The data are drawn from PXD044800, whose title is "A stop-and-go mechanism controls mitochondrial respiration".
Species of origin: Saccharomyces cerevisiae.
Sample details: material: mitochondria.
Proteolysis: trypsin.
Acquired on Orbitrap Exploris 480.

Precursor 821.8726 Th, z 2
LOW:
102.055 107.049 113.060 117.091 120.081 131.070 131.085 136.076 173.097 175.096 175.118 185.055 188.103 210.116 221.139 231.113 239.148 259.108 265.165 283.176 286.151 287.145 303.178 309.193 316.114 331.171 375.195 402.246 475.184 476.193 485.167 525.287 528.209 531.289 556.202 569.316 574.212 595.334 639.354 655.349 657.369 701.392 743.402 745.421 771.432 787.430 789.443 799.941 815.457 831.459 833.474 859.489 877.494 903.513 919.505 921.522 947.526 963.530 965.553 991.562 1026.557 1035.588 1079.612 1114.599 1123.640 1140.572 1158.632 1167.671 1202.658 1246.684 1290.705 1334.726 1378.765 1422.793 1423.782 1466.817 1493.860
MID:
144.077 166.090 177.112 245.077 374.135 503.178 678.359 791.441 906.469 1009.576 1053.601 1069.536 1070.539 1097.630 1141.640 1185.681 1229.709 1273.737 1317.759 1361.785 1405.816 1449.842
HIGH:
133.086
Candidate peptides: {"(pyro)-EFDEAYDLFEVQR": "75%", "none of these": "25%"}
Peak identities: 102.055 -> immonium E, 120.081 -> immonium F, 136.076 -> immonium Y, 175.118 -> y1, 231.113 -> a2, 259.108 -> b2, 286.151 -> y2-NH3, 303.178 -> y2, 316.114 -> internal DEA, 374.135 -> b3, 402.246 -> y3, 475.184 -> a4, 485.167 -> b4-H2O, 503.178 -> b4, 531.289 -> y4, 556.202 -> b5-H2O, 574.212 -> b5, 678.359 -> y5, 791.441 -> y6, 906.469 -> y7, 1069.536 -> y8, 1140.572 -> y9